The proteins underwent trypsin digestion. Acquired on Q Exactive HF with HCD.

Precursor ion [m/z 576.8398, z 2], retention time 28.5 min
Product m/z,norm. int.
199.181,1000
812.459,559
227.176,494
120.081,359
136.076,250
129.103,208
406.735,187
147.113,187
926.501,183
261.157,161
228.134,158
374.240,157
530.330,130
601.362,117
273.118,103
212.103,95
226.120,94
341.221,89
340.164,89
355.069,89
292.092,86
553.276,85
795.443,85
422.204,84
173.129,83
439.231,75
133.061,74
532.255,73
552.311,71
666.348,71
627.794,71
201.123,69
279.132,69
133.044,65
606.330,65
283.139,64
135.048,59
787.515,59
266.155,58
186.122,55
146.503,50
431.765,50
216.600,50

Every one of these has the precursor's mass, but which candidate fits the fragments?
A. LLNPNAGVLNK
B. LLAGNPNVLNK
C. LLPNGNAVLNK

The answer is A. The counts of b and y ions that match are 11 for A, 5 for B and 5 for C.

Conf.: very strong, 99%
What each peak is: [(129.103, "y(1)-H2O"), (147.113, "y(1)"), (199.181, "a(2)"), (212.103, "int(NP)"), (227.176, "b(2)"), (228.134, "int(LN)"), (261.157, "y(2)"), (283.139, "int(PNA)"), (340.164, "int(PNAG)"), (341.221, "b(3)"), (374.240, "y(3)"), (406.735, "y(8)²⁺"), (439.231, "int(LNPN)"), (530.330, "y(5)"), (552.311, "b(5)"), (601.362, "y(6)"), (606.330, "b(6)-NH3"), (795.443, "y(8)-NH3"), (812.459, "y(8)"), (926.501, "y(9)")]